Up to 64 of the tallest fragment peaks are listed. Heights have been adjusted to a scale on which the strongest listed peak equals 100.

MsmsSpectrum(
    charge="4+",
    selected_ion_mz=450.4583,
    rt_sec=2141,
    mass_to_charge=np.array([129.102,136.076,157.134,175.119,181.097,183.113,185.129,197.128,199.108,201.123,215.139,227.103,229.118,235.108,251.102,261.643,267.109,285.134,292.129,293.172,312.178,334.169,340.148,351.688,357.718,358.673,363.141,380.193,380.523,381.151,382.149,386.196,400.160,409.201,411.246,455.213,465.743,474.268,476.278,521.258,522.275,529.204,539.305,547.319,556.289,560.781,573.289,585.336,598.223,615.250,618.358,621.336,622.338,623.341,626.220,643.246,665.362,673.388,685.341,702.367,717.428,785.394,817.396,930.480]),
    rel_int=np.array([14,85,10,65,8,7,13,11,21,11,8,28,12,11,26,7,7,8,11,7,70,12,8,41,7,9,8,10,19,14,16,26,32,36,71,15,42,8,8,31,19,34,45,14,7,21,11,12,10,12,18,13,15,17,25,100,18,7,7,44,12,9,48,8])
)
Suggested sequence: DFHENPELDYQVHR
Confidence: near certain
Modifications: none
Chemical formula: C79H111N23O26
Precursor error: -1.6 ppm
Cleavages seen: 10 of 13
Peaks accounted for: y1 at 175.119; y2 at 312.178; y3 at 411.246; y4 at 539.305; y5 at 702.367; y5++ at 351.688; y6 at 817.396; y6++ at 409.201; y7 at 930.480; y7++ at 465.743; y9+++ at 386.196; b3 at 400.160; b4 at 529.204; b5 at 643.246; y4-NH3 at 522.275; y4-NH3++ at 261.643; y5-NH3 at 685.341; y8-H2O++ at 521.258; b3-H2O at 382.149; b5-NH3 at 626.220; a2 at 235.108; a5 at 615.250; internal PE-CO at 199.108; internal LD-CO at 201.123; internal PE at 227.103; internal LD at 229.118; internal HE at 267.109; internal FH at 285.134; internal YQ at 292.129; internal HEN-H2O at 363.141; internal HEN at 381.151; internal PELD at 455.213; imm(Y) at 136.076

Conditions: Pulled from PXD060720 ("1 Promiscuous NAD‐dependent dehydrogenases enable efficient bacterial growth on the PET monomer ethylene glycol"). The material is from Paracoccus denitrificans SD1. The sample: material: cells. Proteins were proteolysed with trypsin. Mass spectrometer: Orbitrap Exploris 480. Fragmentation method: HCD.